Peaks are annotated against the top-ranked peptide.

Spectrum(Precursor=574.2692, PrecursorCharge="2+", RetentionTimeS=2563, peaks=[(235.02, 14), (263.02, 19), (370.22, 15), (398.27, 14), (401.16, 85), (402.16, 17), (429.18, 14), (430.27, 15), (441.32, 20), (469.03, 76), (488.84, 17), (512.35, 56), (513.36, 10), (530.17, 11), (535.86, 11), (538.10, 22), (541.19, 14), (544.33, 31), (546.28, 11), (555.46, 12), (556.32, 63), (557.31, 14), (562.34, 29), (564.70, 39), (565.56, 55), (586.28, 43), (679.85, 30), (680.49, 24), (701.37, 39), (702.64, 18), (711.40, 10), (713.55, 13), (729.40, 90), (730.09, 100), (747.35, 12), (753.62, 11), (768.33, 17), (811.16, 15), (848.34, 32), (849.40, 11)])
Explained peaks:
m/z 401.16: y3
m/z 586.28: y5
m/z 701.37: y6
m/z 848.34: y7
m/z 562.34: b5
m/z 747.35: b7
m/z 429.18: b4-H2O
m/z 565.56: precursor-H2O++
m/z 402.16: y3 13C
m/z 849.40: y7 13C
Suggested sequence: EGIFDGQPER (90%)
Molecular formula: C49H74N14O18
Monoisotopic mass: 1146.5306 Da
Precursor error: -5.8 ppm
Intensity explained: 29%
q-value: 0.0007
Protein: Breast cancer type 2 susceptibility protein (BRCA2, P51587)
Position in protein: 1695-1704
Organism: Homo sapiens
Observed mass: 1146.524 Da

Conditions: Organism(s): Homo sapiens. Protease: trypsin. The fragmentation method was CID, and the measurements were made on LTQ Orbitrap Velos. Fragment masses are of low resolution, good to about 0.5 m/z.